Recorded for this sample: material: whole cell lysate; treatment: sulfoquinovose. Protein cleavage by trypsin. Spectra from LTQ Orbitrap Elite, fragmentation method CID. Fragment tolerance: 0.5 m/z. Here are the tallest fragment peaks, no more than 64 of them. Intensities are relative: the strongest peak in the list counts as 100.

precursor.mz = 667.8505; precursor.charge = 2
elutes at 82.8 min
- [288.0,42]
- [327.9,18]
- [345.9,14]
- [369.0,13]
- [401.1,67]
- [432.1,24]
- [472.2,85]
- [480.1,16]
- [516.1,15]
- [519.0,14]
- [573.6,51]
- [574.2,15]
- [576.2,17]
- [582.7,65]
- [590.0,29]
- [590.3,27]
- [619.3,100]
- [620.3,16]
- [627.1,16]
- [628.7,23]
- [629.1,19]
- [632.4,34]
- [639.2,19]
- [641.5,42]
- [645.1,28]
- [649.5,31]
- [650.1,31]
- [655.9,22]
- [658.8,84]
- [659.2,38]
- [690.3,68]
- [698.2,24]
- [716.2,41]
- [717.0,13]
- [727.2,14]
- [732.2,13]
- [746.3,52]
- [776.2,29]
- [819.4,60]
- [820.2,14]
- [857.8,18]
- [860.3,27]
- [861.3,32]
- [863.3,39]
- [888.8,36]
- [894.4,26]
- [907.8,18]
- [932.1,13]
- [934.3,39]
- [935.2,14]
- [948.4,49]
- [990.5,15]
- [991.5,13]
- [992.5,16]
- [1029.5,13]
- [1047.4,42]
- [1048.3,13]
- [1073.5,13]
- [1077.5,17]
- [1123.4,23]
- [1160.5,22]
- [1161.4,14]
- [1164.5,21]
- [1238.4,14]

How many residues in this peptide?
It contains 12 residues.

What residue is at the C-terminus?
R, that is, arginine.

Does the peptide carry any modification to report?
No modification to report.

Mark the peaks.
ion	m/z
y2	288.0
y6^2+	345.9
b4-18	369.0
y3	401.1
y4	472.2
b5	516.1
y10^2+	582.7
y5	619.3
y5 isotope	620.3
b6-18	627.1
y11^2+	639.2
b6	645.1
prec-18^2+	658.8
y6	690.3
b7-18	698.2
b7	716.2
y7	819.4
y7 isotope	820.2
b8	863.3
b9	934.3
b9 isotope	935.2
y8	948.4
b10-18	1029.5
b10	1047.4
b10 isotope	1048.3
y9	1077.5
b11	1160.5
b11 isotope	1161.4
y10	1164.5

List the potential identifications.
1. GLSEEEAFALLR (confidence 99%)

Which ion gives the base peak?
m/z 619.3 is assigned as y5, that is, the last 5 residues (FALLR), charge 1+.

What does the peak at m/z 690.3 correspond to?
Ion y6 is the peak at m/z 690.3: the last 6 residues (AFALLR), charge 1+.